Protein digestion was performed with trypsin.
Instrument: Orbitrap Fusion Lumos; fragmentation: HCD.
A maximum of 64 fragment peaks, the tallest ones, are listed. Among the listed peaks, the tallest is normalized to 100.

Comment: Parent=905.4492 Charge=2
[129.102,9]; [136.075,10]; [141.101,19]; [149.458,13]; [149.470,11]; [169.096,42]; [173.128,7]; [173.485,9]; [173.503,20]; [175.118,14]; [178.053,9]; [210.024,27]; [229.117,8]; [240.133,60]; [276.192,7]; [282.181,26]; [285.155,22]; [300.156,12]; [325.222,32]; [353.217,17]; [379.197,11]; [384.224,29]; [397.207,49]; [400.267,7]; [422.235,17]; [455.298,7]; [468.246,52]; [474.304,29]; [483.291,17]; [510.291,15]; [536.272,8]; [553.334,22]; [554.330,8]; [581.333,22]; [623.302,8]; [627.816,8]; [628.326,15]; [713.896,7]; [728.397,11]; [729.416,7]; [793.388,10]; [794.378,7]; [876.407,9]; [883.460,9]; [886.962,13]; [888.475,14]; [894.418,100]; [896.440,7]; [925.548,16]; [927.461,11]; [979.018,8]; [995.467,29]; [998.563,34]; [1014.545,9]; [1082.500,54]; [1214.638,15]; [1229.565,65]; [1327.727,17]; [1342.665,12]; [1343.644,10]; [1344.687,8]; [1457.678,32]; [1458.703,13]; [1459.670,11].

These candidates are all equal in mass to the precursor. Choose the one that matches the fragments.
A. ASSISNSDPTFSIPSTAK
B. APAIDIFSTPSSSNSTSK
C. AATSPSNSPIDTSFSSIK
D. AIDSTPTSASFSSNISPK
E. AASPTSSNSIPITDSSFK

APAIDIFSTPSSSNSTSK (B).

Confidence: 0.99
Matched peaks: 129.102 y1-H2O, 141.101 a2, 169.096 b2, 229.117 internal-ID, 240.133 b3, 282.181 internal-PAI, 300.156 internal-AID, 325.222 a4, 353.217 b4, 397.207 internal-PAID, 468.246 b5, 510.291 internal-PAIDI, 536.272 y5, 553.334 a6, 581.333 b6, 623.302 y6, 728.397 b7, 876.407 y9-H2O, 894.418 y9, 896.440 precursor-H2O++, 995.467 y10, 1082.500 y11, 1229.565 y12, 1342.665 y13, 1457.678 y14